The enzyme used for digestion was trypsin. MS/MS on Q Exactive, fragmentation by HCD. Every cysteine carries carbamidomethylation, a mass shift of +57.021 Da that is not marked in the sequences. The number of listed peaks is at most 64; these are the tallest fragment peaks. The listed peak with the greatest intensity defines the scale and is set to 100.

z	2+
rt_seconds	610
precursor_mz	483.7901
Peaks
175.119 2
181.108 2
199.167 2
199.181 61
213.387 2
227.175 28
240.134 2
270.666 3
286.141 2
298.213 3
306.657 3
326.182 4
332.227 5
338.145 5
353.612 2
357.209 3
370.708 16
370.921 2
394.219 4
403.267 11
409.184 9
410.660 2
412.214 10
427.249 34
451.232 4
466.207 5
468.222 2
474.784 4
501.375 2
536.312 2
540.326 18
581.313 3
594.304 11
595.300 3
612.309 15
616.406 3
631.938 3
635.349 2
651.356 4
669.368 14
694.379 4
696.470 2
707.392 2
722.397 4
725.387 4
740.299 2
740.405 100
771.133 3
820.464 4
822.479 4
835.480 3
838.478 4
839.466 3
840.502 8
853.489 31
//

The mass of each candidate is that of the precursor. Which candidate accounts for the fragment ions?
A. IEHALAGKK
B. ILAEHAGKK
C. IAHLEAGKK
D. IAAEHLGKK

The answer is B. Looking at matched b and y ions, we get 7 for A, 12 for B, 6 for C and 5 for D.

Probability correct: 0.99
Fragment ions:
740.405 y7
199.181 a2
853.489 y8
227.175 b2
540.326 y5
370.708 y7^2
669.368 y6
403.267 y4
409.184 AEHA internal
332.227 y3
338.145 AEH internal
722.397 y7-H2O
474.784 parent-H2O^2
820.464 b8
394.219 HAGK internal
651.356 y6-H2O
326.182 y6-H2O^2
451.232 LAEH internal
298.213 b3
835.480 y8-H2O
270.666 y5^2
635.349 b6